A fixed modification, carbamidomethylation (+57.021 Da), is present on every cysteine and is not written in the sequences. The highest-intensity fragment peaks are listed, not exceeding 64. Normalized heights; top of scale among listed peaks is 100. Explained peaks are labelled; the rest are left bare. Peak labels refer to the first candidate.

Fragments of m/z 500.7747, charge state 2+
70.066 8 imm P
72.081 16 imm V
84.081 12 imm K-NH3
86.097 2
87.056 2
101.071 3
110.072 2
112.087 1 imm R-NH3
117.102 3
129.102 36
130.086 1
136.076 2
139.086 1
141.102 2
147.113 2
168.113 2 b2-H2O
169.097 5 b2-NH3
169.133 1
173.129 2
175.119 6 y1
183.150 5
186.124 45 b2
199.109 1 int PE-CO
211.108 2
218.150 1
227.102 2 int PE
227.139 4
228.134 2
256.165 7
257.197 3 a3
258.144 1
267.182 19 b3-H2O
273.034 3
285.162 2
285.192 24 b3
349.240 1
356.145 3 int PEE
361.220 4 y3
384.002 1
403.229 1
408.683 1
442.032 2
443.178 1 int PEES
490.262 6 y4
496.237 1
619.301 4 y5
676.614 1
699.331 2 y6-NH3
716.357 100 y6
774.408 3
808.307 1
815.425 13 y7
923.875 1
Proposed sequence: GKVPEESVR 99%
Molecular formula: C42H73N13O15
Intensity explained: 74%
Cleavages seen: 6 of 8
Protein: Protein deacetylase HDAC6 (Hdac6, Q9Z2V5)
Location: 871-879
Organism: Mus musculus
Precursor neutral mass: 999.535 Da
Residues the ladder does not order: G1-K2, S7-V8

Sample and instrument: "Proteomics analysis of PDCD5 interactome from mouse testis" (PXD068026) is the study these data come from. Organism: Mus musculus. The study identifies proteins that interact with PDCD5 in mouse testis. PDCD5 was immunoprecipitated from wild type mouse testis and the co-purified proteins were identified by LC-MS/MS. Proteins were proteolysed with trypsin. For these measurements the instrument was Q Exactive Plus. Multiply charged fragments may be listed at their singly charged m/z, since the data were charge-deconvoluted.